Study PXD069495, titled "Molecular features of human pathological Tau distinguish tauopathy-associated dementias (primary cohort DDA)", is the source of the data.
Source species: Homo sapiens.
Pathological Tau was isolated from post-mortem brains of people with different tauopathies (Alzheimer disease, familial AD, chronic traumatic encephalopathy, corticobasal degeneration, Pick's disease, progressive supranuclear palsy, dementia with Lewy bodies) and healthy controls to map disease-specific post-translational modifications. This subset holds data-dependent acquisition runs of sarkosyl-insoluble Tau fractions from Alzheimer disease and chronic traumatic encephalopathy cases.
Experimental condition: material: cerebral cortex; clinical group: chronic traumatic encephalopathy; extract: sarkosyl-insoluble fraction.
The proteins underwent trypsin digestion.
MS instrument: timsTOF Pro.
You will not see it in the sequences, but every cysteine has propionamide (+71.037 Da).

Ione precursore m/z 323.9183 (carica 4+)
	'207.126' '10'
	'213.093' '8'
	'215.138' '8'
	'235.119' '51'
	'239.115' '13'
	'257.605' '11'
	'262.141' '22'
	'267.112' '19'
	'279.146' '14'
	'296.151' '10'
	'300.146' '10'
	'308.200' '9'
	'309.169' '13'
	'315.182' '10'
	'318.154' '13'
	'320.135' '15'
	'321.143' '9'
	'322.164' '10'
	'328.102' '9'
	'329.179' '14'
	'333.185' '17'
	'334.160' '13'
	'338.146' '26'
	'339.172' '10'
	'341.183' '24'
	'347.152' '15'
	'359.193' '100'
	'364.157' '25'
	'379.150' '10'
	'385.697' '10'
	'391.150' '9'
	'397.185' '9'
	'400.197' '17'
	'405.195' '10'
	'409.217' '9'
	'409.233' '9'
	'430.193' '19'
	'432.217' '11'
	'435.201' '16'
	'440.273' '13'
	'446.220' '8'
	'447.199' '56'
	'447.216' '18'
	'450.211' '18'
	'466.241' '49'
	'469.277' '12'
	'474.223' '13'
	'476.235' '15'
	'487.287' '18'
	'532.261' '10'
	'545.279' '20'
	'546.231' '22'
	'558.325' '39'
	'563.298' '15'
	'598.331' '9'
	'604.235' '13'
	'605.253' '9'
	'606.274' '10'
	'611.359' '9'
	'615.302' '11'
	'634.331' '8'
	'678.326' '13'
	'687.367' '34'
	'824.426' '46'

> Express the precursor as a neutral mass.
With 1.00728 as the proton mass, (m/z − 1.00728) × 4 = 1291.644 Da.

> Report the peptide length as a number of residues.
It contains 11 residues.

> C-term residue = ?
Residue: lysine (K).

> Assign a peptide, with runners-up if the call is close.
IEEPHEAKPDK (0.99)

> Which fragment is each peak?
{"y3": 359.193, "int(HEAK)": 466.241, "y7": 824.426, "y5": 558.325, "y6": 687.367, "int(HEA)": 338.146, "y3-H2O": 341.183, "y2": 262.141, "y4": 487.287, "int(PHEA)": 435.201, "int(PHEAK)": 563.298, "int(HEA-H2O)": 320.135, "y4-H2O": 469.277, "a2": 215.138}